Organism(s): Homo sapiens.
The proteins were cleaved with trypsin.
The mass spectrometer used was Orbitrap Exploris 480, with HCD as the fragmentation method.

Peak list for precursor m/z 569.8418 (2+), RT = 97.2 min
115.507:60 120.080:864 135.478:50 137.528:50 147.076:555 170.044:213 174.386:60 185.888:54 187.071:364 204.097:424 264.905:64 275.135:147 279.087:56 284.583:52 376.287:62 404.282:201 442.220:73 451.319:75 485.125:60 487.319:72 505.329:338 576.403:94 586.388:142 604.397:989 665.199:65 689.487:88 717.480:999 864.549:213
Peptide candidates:
* [TMTpro]-VTVLFAGQ [0.99]
Matched intensity: 86% | Bonds covered: 7 of 7 | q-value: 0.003 | Measured neutral mass: 1137.669 Da | Specificity: one end was not made by the enzyme | Order taken from the database: none
Interpreted peaks: y1 at 147.076 | y2 at 204.097 | y3 at 275.135 | b1 at 404.282 | b2 at 505.329 | b3 at 604.397 | b4 at 717.480 | b5 at 864.549 | y2-NH3 at 187.071 | b2-H2O at 487.319 | b3-H2O at 586.388 | a1 at 376.287 | a3 at 576.403 | a4 at 689.487 | imm. F at 120.080